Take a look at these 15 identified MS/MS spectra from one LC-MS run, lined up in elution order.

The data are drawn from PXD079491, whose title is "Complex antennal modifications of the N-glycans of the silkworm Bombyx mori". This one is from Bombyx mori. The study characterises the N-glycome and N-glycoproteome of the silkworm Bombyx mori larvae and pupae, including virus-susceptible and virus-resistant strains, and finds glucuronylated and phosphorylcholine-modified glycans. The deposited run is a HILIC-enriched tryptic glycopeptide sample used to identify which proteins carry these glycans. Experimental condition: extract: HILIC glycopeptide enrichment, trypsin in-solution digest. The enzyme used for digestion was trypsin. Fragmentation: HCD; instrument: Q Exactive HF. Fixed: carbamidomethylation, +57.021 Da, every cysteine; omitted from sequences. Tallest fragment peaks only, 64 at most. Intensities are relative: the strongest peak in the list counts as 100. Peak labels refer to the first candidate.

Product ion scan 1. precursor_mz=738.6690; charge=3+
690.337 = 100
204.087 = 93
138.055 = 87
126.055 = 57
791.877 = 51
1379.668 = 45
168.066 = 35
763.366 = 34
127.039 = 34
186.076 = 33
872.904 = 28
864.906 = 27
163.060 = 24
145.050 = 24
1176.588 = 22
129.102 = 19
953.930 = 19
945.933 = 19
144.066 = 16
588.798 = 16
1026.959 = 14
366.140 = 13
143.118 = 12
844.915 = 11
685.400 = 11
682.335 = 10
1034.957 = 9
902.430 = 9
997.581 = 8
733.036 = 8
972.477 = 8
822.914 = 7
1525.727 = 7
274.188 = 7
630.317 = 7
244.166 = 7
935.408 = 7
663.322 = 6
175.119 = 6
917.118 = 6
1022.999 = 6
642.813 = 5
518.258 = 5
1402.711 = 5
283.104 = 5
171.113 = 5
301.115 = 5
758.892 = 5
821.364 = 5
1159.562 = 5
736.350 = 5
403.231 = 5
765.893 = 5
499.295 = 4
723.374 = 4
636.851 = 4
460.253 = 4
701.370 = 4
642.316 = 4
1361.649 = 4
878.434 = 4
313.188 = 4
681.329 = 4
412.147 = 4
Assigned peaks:
129.10	y1-H2O
244.17	y2
283.10	b3
723.37	y14++
758.89	y15++
844.92	y17++
902.43	y18++
Candidate peptides:
* (pyro)-QNGQDGDASATTSNQQQGAKPK, good
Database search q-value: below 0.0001
Protein: Y-box protein (BYB, Q6F6B1)
Stretches of unproven order: Q1-G3, G6-D7, S9-K20, P21-K22

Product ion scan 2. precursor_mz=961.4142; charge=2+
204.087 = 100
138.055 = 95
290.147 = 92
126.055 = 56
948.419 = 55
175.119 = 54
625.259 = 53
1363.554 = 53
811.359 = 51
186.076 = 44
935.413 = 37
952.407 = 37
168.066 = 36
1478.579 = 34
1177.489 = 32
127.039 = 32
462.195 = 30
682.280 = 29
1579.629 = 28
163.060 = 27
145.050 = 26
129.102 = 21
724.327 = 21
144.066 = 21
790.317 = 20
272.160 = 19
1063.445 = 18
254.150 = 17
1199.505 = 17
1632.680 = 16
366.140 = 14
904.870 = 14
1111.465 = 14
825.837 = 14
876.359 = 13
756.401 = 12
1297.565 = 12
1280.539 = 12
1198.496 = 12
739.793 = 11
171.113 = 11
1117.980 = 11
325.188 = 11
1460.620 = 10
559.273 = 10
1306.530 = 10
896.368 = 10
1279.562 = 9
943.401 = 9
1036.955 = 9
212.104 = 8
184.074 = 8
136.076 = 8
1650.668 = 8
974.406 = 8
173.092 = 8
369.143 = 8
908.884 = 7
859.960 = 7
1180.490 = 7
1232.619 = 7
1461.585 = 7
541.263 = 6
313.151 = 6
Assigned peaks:
136.08	Imm-Y
171.11	b2
173.09	TA internal
175.12	y1
254.15	b3-H2O
272.16	b3
290.15	y2
325.19	b4-H2O
462.20	y4
541.26	b6-H2O
559.27	b6
625.26	y5
682.28	y12++
724.33	y6
739.79	y13++
790.32	y14++
811.36	y7
825.84	y15++
876.36	y16++
904.87	y17++
948.42	y8
952.41	precursor-H2O++
974.41	b10
1063.45	y9
1111.47	b11
1177.49	y10
1180.49	b12-H2O
1198.50	b12
1199.51	b12 M+1
1279.56	b13-H2O
1280.54	b13-NH3
1297.57	b13
1306.53	y11
1363.55	y12
1460.62	b14
1478.58	y13
1579.63	y14
1632.68	b16
1650.67	y15
Candidate peptides:
* LGTATDGENDHSVYGDDR, firm
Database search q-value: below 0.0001
Protein: 30K protein 8 (100146102, H9J4M4)
Stretches of unproven order: G15-D16

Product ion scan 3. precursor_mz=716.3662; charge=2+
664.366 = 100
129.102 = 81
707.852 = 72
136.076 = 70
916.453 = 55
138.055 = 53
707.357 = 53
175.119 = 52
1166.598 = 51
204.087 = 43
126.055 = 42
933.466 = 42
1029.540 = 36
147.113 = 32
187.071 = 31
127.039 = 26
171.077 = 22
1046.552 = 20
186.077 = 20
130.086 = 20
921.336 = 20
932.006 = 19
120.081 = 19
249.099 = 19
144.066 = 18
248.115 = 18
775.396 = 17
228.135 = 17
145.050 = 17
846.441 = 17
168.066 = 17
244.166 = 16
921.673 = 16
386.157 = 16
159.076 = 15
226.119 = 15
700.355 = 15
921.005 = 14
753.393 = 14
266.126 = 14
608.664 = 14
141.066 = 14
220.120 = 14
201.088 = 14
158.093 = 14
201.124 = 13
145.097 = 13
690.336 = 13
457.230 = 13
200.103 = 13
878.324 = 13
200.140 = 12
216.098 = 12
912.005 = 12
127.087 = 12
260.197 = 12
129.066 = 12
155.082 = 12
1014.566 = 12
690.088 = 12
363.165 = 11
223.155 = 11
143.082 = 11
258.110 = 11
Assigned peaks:
136.08	Imm-Y
158.09	y1-NH3
175.12	y1
216.10	AGS internal
248.12	b2-H2O
249.10	b2-NH3
266.13	b2
386.16	b3-NH3
707.36	precursor-H2O++
707.85	precursor-NH3++
753.39	y7
916.45	y8
1029.54	y9
1166.60	y10
Candidate peptides:
* QHHIYYIAGSSR, good
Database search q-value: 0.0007
Protein: Endoplasmin-like protein (101743498, H9U396)
Stretches of unproven order: Q1-H2, Y6-S11

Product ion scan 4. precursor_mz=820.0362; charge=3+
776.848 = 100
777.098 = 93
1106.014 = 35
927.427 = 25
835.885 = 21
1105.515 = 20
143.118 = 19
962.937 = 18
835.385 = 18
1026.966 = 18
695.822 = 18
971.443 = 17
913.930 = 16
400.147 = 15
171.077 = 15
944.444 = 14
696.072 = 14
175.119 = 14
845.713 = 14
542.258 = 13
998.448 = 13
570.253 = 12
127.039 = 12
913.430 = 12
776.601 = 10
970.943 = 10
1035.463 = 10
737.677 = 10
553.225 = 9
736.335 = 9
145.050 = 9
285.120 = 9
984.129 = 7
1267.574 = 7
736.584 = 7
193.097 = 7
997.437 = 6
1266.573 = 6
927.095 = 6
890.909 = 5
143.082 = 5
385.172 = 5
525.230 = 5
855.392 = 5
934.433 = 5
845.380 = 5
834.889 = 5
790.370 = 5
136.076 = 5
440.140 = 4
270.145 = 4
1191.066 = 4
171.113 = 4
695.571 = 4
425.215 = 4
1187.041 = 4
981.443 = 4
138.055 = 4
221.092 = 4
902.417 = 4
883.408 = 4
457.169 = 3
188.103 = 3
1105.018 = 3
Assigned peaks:
136.08	Imm-Y
175.12	y1
193.10	a2
221.09	b2
425.22	y3
834.89	b19++
855.39	y16++
890.91	y17++
934.43	y18++
962.94	y19++
998.45	y20++
1026.97	y21++
Candidate peptides:
* GYGQGAGSAASSVSSASSRSYDYSR, good
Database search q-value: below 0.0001
Protein: Fibroin heavy chain (FIBH, P05790)
Stretches of unproven order: G1-Y2, G3-Q4, A10-R19, S20-D22, Y23-S24

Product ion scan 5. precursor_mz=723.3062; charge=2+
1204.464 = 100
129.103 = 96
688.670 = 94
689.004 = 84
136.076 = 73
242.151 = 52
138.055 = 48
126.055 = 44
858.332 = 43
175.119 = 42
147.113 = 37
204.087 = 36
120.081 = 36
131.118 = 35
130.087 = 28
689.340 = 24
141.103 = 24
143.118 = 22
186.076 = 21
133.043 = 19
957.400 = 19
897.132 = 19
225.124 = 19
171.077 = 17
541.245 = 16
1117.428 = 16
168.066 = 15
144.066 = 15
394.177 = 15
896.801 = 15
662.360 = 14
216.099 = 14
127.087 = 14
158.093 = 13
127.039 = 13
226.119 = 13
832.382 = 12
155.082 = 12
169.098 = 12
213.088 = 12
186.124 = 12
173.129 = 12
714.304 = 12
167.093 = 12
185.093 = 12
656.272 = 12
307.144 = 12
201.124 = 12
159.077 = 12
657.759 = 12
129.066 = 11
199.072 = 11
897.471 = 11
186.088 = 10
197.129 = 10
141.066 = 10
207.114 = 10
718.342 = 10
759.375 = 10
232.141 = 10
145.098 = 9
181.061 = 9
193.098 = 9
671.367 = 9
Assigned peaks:
120.08	Imm-F
129.10	y1-H2O
130.09	y1-NH3
133.04	Imm-C(cam)
147.11	y1
225.12	b2-NH3
242.15	b2
307.14	y2
394.18	y3
541.25	y4
656.27	y5
657.76	y11-H2O++
714.30	precursor-H2O++
858.33	y7
957.40	y8
1117.43	y9
1204.46	y10
Candidate peptides:
* IQSCVSDDFSCK, firm
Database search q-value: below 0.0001
Stretches of unproven order: I1-Q2, S6-D7

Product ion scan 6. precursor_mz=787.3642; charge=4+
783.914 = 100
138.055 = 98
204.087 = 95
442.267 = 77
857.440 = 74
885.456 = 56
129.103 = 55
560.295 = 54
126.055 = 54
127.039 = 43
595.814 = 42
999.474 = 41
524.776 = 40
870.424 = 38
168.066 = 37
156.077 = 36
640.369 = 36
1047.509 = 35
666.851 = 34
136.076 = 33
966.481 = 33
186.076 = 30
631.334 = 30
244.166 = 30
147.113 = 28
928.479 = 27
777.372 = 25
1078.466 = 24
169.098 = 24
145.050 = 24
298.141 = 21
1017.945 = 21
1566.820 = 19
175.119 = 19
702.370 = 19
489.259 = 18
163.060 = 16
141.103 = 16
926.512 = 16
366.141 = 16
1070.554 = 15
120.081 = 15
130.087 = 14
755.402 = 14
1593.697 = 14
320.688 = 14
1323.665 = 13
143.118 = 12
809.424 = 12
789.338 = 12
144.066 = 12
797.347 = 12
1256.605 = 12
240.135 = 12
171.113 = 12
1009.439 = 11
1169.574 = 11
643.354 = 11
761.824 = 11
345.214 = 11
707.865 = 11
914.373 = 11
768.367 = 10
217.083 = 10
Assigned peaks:
129.10	y1-H2O
130.09	y1-NH3
147.11	y1
240.14	APA internal
298.14	EAP internal
320.69	y6++
345.21	y3
442.27	y4
640.37	y6
755.40	y7
761.82	b15++
768.37	y15-H2O++
777.37	y15++
797.35	b16++
870.42	y8
999.47	y9
1009.44	b21-NH3++
1017.95	b21++
1078.47	b11
1169.57	y11
1256.61	y12
1593.70	b16
Candidate peptides:
* SKENSGTTGSEIDSEAPAESGLEDDPTPPTK, good
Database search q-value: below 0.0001
Stretches of unproven order: S1-E11, I12-E15, P17-E19, P26-T27, P29-T30

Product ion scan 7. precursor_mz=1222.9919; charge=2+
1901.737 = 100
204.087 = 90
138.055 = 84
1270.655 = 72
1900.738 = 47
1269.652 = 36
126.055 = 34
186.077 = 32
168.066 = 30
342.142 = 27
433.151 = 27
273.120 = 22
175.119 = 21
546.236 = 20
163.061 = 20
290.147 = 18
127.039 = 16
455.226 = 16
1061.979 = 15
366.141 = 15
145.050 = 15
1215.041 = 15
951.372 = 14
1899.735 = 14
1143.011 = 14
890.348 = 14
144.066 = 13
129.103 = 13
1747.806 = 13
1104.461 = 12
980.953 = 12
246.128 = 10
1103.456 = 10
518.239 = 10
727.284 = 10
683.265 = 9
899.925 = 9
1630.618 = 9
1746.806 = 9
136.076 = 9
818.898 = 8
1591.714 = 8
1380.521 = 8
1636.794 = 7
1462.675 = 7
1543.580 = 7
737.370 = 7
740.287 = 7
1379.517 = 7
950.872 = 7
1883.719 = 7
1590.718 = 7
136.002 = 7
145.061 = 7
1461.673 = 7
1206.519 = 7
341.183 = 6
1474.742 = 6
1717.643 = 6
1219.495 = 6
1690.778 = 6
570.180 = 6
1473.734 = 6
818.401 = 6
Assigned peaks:
136.08	Imm-Y
145.06	b2
175.12	y1
273.12	b3
290.15	y2
433.15	b4
518.24	a5
546.24	b5
727.28	y5
890.35	y6
1103.46	y8
1104.46	y8 M+1
1899.74	y15
Candidate peptides:
* SGQCIPSSSYCDNVYNCYDR, good
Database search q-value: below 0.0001
Stretches of unproven order: S1-G2, P6-D12, N13-V14, N16-Y18

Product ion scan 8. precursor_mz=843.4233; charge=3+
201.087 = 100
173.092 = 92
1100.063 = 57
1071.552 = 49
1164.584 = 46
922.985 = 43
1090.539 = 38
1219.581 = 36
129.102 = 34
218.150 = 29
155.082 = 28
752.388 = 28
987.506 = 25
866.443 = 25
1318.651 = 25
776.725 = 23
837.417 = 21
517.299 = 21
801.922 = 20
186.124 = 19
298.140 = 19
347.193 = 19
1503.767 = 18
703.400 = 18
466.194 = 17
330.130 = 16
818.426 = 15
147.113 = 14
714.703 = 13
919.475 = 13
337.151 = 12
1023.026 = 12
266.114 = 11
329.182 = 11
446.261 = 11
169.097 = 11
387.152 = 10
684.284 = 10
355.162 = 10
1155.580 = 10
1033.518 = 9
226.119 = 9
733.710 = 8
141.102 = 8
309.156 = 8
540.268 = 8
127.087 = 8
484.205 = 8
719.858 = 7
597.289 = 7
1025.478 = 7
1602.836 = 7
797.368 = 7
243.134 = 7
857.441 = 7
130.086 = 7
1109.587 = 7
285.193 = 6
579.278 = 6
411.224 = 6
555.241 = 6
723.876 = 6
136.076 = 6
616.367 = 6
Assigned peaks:
127.09	GP-CO internal
129.10	y1-H2O
130.09	y1-NH3
141.10	PA-CO internal
147.11	y1
155.08	GP internal
169.10	PA internal
173.09	a2
186.12	GK internal
201.09	b2
218.15	y2
226.12	GPA internal
243.13	EL internal
285.19	VGK internal
298.14	PAE internal
329.18	y3-H2O
330.13	b3
347.19	y3
355.16	EGPA internal
387.15	b4
411.22	PAEL internal
446.26	y4
466.19	b5-H2O
484.21	b5
517.30	y5
540.27	PAELE internal
555.24	b6
597.29	b12-NH3++
616.37	y6
684.28	b7
703.40	y7
719.86	b14++
723.88	y14++
733.71	y22+++
752.39	y15++
776.73	y23+++
797.37	b8
801.92	y16++
818.43	y8
837.42	precursor-H2O+++
857.44	y17-H2O++
866.44	y17++
919.48	y9
922.99	y18++
987.51	y19++
1023.03	y20++
1025.48	b10
1033.52	y10
1071.55	y21++
1090.54	y11
1100.06	y22++
1155.58	y23-H2O++
1164.58	y23++
1219.58	y12
1318.65	y13
1503.77	y15
1602.84	y16
Candidate peptides:
* AEEGPAELEVGKVEGNTDSVAVEAK, firm
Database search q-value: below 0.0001
Protein: Putative cuticle protein (BmorCPH3, C0H6F9)
Stretches of unproven order: A1-E2

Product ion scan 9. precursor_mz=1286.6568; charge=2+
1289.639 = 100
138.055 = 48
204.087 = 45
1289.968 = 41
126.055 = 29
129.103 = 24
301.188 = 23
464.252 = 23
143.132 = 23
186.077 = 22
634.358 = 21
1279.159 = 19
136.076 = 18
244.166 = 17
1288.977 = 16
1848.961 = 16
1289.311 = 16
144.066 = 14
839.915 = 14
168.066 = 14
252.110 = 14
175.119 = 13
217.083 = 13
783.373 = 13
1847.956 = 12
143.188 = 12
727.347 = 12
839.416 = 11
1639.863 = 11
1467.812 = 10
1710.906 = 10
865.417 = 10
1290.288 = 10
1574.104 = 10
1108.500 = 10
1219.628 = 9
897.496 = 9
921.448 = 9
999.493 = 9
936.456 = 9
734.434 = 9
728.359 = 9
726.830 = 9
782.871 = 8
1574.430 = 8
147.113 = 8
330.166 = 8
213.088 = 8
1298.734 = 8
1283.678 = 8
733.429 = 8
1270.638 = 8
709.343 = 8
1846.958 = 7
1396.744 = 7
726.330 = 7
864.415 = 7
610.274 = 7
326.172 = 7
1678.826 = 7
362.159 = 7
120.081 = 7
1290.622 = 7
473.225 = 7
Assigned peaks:
120.08	Imm-F
129.10	y1-H2O
136.08	Imm-Y
147.11	y1
244.17	y2
252.11	b2
301.19	y3
362.16	b3-H2O
464.25	y4
610.27	b5-H2O
634.36	y6
709.34	b6-H2O
733.43	y7
864.42	b7
Candidate peptides:
* HNQFTVHAGDAGTNILYVGIYGPK, good
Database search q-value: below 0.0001
Stretches of unproven order: H1-N2, Q3-H7, A8-Y17, G19-I20

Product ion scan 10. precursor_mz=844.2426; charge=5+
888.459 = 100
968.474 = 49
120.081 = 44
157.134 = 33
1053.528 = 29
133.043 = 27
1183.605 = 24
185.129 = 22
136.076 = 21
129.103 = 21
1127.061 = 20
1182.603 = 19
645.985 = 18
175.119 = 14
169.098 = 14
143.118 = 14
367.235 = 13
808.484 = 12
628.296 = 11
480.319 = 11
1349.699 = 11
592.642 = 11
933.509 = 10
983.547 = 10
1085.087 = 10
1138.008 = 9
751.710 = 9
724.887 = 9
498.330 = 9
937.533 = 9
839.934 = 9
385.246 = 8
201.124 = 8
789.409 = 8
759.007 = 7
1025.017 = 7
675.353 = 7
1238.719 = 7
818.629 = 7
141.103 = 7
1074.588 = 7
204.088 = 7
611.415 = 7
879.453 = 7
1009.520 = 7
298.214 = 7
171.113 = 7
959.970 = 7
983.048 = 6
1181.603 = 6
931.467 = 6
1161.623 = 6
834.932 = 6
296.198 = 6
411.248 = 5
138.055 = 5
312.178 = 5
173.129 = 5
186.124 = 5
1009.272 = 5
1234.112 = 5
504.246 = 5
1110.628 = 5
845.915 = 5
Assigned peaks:
120.08	Imm-F
133.04	Imm-C(cam)
143.12	GI-CO internal
157.13	a2
171.11	GI internal
173.13	IS-CO internal
175.12	y1
185.13	b2
201.12	IS internal
298.21	b3
312.18	y2
367.24	b4-H2O
385.25	b4
411.25	y3
480.32	b5-H2O
498.33	b5
592.64	y17+++
611.42	b6
628.30	PSTQVD internal
645.99	y18+++
675.35	y13++
724.89	y14++
751.71	y21+++
789.41	y15++
808.48	y8
839.93	y16++
879.45	y17-H2O++
888.46	y17++
933.51	b17++
937.53	y9
959.97	y18-NH3++
968.47	y18++
983.05	b18++
983.55	b18++ M+1
1025.02	y19++
1053.53	y20++
1074.59	y10
1085.09	b20++
1110.63	b10
1127.06	y21++
1161.62	y11
1234.11	y23++
1238.72	b11
1349.70	y13
Candidate peptides:
* AIISLLQNEQKPSTQVDVFGICPTEVSTSHEGGAVIVHR, firm
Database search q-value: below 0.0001
Stretches of unproven order: A1-I2, Q7-Q10, P12-V16, S27-T28, G32-I36

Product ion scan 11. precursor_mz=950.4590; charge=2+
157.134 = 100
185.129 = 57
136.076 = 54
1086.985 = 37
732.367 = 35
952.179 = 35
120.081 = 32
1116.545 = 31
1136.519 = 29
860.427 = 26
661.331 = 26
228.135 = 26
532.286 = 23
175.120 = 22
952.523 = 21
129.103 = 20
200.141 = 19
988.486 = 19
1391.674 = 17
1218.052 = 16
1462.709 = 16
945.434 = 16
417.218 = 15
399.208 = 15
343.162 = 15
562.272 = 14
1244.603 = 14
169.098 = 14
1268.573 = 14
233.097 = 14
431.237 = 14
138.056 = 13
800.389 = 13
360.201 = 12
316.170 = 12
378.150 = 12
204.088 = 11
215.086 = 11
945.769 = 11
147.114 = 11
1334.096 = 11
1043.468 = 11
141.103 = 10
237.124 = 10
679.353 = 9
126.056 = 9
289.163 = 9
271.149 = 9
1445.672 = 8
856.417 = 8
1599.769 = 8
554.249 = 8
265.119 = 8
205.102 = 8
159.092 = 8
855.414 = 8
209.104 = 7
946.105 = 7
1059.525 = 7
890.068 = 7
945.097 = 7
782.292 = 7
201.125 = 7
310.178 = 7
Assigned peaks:
120.08	Imm-F
129.10	y1-H2O
136.08	Imm-Y
147.11	y1
200.14	a2
228.14	b2
310.18	y2
343.16	b3
554.25	y4
855.41	y7
856.42	y7 M+1
Candidate peptides:
* NLDLFNNDVTSIEDYK, good
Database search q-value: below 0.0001
Stretches of unproven order: N1-L2, L4-V9, T10-I12, E13-D14
Further peaks fit a co-eluting peptide: AIMTYVSCYYHAFQGAQQAETAANR [z=3] - y1 175.12, b2 185.13, y2 289.16, b3 316.17, y3 360.20, b4 417.22, y4 431.24, y5 532.29, y6 661.33, b6 679.35, y7 732.37, y8 860.43, y9 988.49, y10 1059.53, y11 1116.55, y12 1244.60, y13 1391.67, y14 1462.71, y15 1599.77

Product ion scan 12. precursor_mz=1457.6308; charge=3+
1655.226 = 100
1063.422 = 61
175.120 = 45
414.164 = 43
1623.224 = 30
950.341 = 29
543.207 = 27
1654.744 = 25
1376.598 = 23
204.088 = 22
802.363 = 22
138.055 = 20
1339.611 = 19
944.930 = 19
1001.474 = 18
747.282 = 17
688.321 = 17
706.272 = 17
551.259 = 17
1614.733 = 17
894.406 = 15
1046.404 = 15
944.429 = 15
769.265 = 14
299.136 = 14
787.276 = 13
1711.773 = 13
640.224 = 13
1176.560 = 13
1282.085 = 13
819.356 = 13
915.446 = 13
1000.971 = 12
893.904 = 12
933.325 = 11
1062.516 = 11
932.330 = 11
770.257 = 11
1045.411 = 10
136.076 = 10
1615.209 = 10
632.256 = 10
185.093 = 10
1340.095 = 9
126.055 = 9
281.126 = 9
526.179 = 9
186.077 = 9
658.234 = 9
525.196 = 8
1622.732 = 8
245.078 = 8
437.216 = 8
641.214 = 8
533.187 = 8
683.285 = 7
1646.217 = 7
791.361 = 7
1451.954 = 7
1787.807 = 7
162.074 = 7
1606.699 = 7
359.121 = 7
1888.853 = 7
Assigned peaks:
136.08	Imm-Y
175.12	y1
185.09	PS internal
245.08	b2
281.13	PSN-H2O internal
299.14	PSN internal
359.12	NDE internal
414.16	DPSN internal
437.22	y3
525.20	b5-H2O
526.18	b5-NH3
533.19	PGCAM(ox) internal
543.21	b5
551.26	y4
632.26	PGCAM(ox)V internal
640.22	b6-H2O
641.21	b6-NH3
658.23	b6
688.32	y5
706.27	PSNDEY internal
769.27	b7-H2O
770.26	b7-NH3
787.28	b7
802.36	y6
893.90	y14++
894.41	y14++ M+1
915.45	y7
932.33	b8-H2O
933.33	b8-H2O M+1
944.43	y15++
944.93	y15++ M+1
950.34	b8
1000.97	y16++
1001.47	y16++ M+1
1045.41	b9-H2O
1046.40	b9-NH3
1062.52	y8
1063.42	b9
1176.56	y9
1339.61	y10
1451.95	precursor-NH3+++
1646.22	y28-NH3++
1711.77	y13-H2O
Candidate peptides:
* EDPSNDEYLPGCAM(ox)VDSCSNILTGDQFYNFLNHNFDR, good
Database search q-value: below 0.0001
Stretches of unproven order: E1-D2, P3-N5, P10-I21, G24-F27, F35-D36

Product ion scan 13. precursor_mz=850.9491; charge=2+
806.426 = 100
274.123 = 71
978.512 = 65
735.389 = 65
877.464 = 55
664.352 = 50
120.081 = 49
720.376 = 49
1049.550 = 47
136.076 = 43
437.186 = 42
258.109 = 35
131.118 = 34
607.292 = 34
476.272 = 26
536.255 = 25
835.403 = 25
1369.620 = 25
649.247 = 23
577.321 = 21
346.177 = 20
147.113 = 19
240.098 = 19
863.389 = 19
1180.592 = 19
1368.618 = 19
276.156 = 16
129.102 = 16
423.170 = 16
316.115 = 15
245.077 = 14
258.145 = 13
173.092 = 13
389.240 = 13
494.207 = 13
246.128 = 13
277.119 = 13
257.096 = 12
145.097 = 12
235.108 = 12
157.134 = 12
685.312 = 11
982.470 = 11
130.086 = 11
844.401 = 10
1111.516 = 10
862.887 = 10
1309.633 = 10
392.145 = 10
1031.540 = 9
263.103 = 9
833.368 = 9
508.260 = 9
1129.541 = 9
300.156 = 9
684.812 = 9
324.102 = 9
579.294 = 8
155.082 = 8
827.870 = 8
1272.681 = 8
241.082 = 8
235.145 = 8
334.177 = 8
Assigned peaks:
120.08	Imm-F
129.10	y1-H2O
130.09	y1-NH3
136.08	Imm-Y
147.11	y1
245.08	b2
316.12	b3
1272.68	y10
Candidate peptides:
* DEAIALFHLFYYAK, good
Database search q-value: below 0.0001
Protein: Arylphorin (733005, Q1HPP4)
Stretches of unproven order: D1-E2, A5-A13
Further peaks fit a co-eluting peptide: LCYVALDFEQEMATAAASTSLEK [z=3] - b2 274.12, y2 276.16, y3 389.24, b3 437.19, y4 476.27, b4 536.26, y5 577.32, b5 607.29, y6 664.35, b6 720.38, y7 735.39, y8 806.43, b7 835.40, y9 877.46, y10 978.51, b8 982.47, y11 1049.55, b9 1111.52, y12 1180.59, y13 1309.63, b11 1368.62

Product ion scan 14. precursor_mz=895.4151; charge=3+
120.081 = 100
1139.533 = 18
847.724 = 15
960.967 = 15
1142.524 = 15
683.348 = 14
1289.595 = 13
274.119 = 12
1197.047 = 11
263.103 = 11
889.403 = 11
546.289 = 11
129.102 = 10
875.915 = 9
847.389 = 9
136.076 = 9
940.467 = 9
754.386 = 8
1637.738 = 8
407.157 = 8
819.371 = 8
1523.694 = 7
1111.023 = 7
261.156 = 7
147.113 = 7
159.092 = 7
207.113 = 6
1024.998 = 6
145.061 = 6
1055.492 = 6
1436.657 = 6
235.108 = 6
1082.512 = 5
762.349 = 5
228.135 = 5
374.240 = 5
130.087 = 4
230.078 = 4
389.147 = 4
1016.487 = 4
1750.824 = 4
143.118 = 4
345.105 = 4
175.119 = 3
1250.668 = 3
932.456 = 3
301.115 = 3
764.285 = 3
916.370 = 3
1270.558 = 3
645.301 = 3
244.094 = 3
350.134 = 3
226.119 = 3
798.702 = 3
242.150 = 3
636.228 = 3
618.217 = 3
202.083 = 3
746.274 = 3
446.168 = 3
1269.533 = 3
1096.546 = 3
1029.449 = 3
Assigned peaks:
120.08	Imm-F
129.10	y1-H2O
130.09	y1-NH3
145.06	b2
147.11	y1
159.09	Imm-W
202.08	NS internal
207.11	SF-CO internal
228.14	LN internal
230.08	DGG internal
235.11	SF internal
244.09	DQ internal
261.16	y2
263.10	FD internal
274.12	b3-H2O
301.12	GDQ internal
345.11	DGGD internal
350.13	SFD internal
374.24	y3
389.15	b4-H2O
407.16	b4
446.17	b5-H2O
546.29	y5
618.22	b7-H2O
636.23	b7
645.30	y11++
683.35	y6
746.27	b8-H2O
754.39	y7
762.35	y13++
764.29	b8
819.37	y14++
847.39	y23+++
847.72	y23+++ M+1
875.92	y15++
889.40	precursor-H2O+++
932.46	y16++
940.47	y8
960.97	y17++
1016.49	y18-NH3++
1025.00	y18++
1055.49	y9
1082.51	y19++
1111.02	y20++
1139.53	y21++
1142.52	y10
1197.05	y22++
1289.60	y11
1436.66	y12
1523.69	y13
1637.74	y14
1750.82	y15
Candidate peptides:
* GSFDGGDQGLLNSFFSDWAHGDINK, firm
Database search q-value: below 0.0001
Stretches of unproven order: G1-S2, G21-D22

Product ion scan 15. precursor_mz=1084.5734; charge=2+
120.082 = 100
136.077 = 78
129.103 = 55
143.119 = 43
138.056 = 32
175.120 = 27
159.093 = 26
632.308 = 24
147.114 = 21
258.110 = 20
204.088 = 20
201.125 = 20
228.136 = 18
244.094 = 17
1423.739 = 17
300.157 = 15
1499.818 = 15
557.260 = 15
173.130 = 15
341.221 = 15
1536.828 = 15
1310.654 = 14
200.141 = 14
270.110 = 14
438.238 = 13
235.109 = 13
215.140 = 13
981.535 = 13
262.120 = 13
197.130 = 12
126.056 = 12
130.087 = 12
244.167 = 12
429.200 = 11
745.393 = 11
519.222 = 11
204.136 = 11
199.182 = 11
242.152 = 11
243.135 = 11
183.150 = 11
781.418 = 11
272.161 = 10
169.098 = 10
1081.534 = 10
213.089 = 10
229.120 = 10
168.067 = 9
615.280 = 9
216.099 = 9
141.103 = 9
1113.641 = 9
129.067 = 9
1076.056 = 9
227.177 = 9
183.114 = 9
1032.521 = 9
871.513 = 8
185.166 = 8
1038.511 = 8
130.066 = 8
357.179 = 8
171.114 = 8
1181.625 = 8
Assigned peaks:
120.08	Imm-F
129.10	y1-H2O
130.09	y1-NH3
147.11	y1
204.14	y2
258.11	b3
341.22	NII internal
438.24	y4
519.22	b5
615.28	b6-NH3
632.31	b6
745.39	b7
781.42	y7
981.54	y9
1076.06	precursor-NH3++
1310.65	y12
1423.74	y13
1536.83	y14
Candidate peptides:
* AADFNIILDDVSLTELSFGK, firm
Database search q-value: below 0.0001
Protein: Prohibitin (693108, Q2F5N1)
Stretches of unproven order: A1-D3, F4-N5, D9-V11, S12-L13, T14-L16, S17-F18